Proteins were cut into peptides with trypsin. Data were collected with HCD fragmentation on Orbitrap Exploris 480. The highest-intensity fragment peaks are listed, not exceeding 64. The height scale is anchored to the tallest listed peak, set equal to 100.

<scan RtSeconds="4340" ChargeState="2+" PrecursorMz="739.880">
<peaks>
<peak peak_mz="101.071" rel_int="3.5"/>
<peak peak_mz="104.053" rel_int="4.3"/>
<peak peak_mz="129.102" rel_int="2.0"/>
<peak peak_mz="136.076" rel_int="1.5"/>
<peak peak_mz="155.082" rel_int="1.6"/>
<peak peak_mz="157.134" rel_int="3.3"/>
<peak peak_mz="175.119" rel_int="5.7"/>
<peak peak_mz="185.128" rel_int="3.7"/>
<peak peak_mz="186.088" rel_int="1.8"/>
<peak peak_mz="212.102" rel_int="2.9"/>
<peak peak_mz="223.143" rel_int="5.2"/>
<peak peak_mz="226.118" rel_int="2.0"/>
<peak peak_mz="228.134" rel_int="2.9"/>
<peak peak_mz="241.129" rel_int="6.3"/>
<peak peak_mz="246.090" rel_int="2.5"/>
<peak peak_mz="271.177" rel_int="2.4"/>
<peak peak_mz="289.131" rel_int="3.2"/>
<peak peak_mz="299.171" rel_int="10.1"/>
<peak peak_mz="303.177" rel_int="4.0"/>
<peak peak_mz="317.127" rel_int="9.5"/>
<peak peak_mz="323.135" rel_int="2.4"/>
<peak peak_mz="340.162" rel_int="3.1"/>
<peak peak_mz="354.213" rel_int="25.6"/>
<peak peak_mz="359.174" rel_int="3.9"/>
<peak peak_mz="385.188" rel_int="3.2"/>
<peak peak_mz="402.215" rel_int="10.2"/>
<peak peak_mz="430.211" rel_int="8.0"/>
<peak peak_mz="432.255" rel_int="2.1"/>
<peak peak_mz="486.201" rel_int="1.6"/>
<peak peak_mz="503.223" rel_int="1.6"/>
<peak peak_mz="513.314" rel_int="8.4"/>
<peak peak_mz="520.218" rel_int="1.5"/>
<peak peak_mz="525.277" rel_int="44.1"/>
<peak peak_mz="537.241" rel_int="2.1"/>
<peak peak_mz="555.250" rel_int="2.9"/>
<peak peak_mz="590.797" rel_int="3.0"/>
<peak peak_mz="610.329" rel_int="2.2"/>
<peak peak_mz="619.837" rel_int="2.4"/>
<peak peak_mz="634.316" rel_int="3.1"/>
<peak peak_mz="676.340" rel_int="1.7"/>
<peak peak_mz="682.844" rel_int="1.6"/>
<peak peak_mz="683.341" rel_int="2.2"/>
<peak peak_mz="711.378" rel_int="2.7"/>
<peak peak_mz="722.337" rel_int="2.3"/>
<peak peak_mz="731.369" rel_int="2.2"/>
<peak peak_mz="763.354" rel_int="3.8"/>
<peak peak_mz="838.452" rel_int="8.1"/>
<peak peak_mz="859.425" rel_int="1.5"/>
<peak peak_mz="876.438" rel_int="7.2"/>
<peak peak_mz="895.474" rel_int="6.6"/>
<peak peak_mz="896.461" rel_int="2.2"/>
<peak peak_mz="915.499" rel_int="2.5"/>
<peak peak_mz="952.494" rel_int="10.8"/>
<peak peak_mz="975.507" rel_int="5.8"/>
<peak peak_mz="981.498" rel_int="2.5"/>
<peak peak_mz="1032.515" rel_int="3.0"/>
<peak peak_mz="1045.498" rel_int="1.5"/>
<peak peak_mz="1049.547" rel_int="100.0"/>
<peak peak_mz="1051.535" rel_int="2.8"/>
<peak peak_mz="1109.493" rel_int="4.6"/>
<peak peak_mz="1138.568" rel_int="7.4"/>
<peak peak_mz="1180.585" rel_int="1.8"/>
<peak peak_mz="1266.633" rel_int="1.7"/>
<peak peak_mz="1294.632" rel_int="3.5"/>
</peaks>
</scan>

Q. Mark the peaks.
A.
175.119 y1 +R
303.177 y3 +GA
513.314 y5 +PL
838.452 y8 +PNN
895.474 y9 +G
952.494 y10 +G
1049.547 y11 +P
525.277 y11^2+
1180.585 y12 +M
590.797 y12^2+
1294.632 y14 +GG
683.341 y15^2+ +A
185.128 b2 +LA
299.171 b4 +GG
430.211 b5 +M
610.329 y6-NH3
1032.515 y11-NH3
157.134 a2
271.177 a4
402.215 a5
731.369 parent-NH3^2+
155.082 int(PG)
186.088 int(AGG)
246.090 int(GGM)
317.127 int(AGGM)
537.241 int(PGGPNN)
104.053 imm(M)

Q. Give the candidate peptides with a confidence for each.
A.
  LAGGMPGGPNNPLGAR [99%]
Likely also present: NPQYVLESDGSLR, charge 2, m/z 739.37; its peaks: b2 212.102, b3 340.162, y4 432.255, b4 503.223, y6 634.316, y7 763.354, y8 876.438, y9 975.507, y10 1138.568, y11 1266.633